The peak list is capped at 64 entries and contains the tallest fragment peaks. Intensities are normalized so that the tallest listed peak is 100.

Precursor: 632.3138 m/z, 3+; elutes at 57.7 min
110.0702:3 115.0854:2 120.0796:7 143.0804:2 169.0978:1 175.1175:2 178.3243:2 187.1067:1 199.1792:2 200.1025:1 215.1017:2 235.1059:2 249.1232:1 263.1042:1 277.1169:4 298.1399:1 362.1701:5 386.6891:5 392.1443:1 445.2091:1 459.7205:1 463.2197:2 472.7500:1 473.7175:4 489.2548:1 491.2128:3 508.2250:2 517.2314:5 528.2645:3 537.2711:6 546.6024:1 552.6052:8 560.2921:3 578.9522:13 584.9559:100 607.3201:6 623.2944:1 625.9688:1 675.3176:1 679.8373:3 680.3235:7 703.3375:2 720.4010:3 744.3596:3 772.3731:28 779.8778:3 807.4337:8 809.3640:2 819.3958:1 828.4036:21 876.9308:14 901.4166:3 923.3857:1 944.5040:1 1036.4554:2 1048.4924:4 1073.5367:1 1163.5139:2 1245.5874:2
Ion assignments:
| m/z | ion |
|---|---|
| 175.1175 | y1 +R |
| 607.3201 | y5 |
| 720.4010 | y6 +L |
| 807.4337 | y7 +S |
| 944.5040 | y8 +H |
| 472.7500 | y8 2+ |
| 1073.5367 | y9 +E |
| 1245.5874 | y11 +GD |
| 623.2944 | y11 2+ |
| 679.8373 | y12 2+ +L |
| 744.3596 | y13 2+ +E |
| 779.8778 | y14 2+ +A |
| 828.4036 | y15 2+ +P |
| 552.6052 | y15 3+ |
| 876.9308 | y16 2+ +P |
| 584.9559 | y16 3+ |
| 143.0804 | b2 +AA |
| 537.2711 | b6 |
| 528.2645 | y9-H2O 2+ |
| 819.3958 | y15-H2O 2+ |
| 115.0854 | a2 |
| 298.1399 | internal PAE |
| 110.0702 | Imm-H |
| 120.0796 | Imm-F |
Ranked matches: {"AAPPAELGDEHSLGEFVR": "50%", "AAPPAEIGDEHSLGEFVR": "50%"}
Measured neutral mass: 1893.920 Da

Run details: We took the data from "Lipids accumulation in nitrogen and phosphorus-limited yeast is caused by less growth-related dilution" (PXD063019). Organisms in this study: Yarrowia lipolytica and Rhodotorula toruloides. The study tests whether lipid accumulation in nitrogen- or phosphorus-limited oleaginous yeasts comes from higher lipid biosynthetic flux or from less dilution by growth, using 13C-glucose tracing and quantitative proteomics in Rhodotorula toruloides and Yarrowia lipolytica. These runs are label-free, absolute-quantification proteomics of R. toruloides lysate spiked with the UPS2 standard and fractionated by reverse-phase HPLC. The sample: strain: IFO0880; material: cells; method: label-free data-dependent acquisition, Orbitrap Fusion Lumos. Peptides were produced with trypsin as the protease. Method used for fragmentation: HCD.